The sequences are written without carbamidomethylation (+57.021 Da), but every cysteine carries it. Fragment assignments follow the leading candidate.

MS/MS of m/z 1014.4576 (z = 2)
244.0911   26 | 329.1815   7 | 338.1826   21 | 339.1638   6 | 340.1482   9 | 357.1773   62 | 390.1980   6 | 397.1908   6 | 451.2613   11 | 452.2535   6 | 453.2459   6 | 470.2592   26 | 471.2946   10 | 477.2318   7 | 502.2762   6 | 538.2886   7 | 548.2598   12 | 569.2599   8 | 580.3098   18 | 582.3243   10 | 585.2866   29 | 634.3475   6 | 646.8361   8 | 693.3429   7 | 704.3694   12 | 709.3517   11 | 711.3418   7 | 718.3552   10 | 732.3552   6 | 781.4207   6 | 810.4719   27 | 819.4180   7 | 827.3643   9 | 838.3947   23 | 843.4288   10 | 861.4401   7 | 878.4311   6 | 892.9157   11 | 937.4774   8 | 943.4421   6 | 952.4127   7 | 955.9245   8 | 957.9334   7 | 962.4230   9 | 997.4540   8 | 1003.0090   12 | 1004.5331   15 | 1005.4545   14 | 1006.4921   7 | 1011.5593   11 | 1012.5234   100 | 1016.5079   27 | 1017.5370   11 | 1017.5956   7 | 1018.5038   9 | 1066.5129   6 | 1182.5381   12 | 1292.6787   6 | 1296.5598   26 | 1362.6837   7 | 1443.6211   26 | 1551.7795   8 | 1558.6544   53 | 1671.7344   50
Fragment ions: b3 (357.1773); y12 (1558.6544); y13 (1671.7344); b5 (585.2866); y11 (1443.6211); y10 (1296.5598); b4 (470.2592); b2 (244.0911); y6 (838.3947); y2 (338.1826); y4 (580.3098); precursor-H2O++ (1005.4545); y14++ (892.9157); y5 (709.3517); y3 (451.2613); b8 (962.4230); y13-H2O++ (827.3643); b3-NH3 (340.1482); a3 (329.1815); b4-H2O (452.2535); b3-H2O (339.1638); b6 (732.3552); y8 (1066.5129)
Putative IDs:
  NEILDFDDEVEEEIYR: 0.99
PTMs: none; Monoisotopic mass: 2026.9007 Da; Share of listed intensity explained: 50%; Bond coverage: 11 of 15; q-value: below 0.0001; Neutral mass: 2026.901 Da; Residues the ladder does not order: N1-E2, E9-V10, Y15-R16

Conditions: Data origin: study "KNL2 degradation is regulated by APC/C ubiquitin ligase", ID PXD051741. Organism: Arabidopsis thaliana. Recorded for this sample: extract: IgG bead affinity purification, in-gel tryptic digest. The proteins underwent trypsin digestion. The instrument used was maXis.